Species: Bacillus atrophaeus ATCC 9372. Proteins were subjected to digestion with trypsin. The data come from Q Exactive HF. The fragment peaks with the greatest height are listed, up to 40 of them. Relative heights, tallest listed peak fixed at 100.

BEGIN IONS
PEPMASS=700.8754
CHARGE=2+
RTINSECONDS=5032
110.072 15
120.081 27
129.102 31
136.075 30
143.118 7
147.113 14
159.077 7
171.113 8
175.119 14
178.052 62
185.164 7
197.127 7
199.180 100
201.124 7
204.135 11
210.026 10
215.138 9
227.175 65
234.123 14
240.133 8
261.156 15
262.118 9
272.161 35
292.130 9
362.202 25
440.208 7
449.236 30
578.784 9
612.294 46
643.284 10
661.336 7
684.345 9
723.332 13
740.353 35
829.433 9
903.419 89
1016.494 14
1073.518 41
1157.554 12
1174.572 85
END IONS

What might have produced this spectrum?
LLTGLYQYSTGGK
Confidence in the match: secure, 99%

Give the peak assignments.
129.102 = y1-H2O, 136.075 = immonium Y, 143.118 = internal-GL-CO, 147.113 = y1, 159.077 = internal-TG, 171.113 = internal-GL, 197.127 = internal-LT-H2O, 199.180 = a2, 204.135 = y2, 215.138 = internal-LT, 227.175 = b2, 261.156 = y3, 272.161 = internal-LTG, 292.130 = internal-YQ, 362.202 = y4, 449.236 = y5, 578.784 = y11-H2O^2, 612.294 = y6, 723.332 = y7-NH3, 740.353 = y7, 903.419 = y8, 1016.494 = y9, 1073.518 = y10, 1157.554 = y11-NH3, 1174.572 = y11

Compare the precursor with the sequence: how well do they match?
Compared with the calculated m/z (700.8746), the error amounts to +1.1 ppm.

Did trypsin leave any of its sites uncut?
No missed sites.

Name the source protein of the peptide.
serine-type D-Ala-D-Ala carboxypeptidase (BATR1942_09475, A0ABM5LY36), residues 209 to 221.

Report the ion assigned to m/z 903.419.
You are looking at y8 at m/z 903.419, which corresponds to the last 8 residues (YQYSTGGK), charge 1+.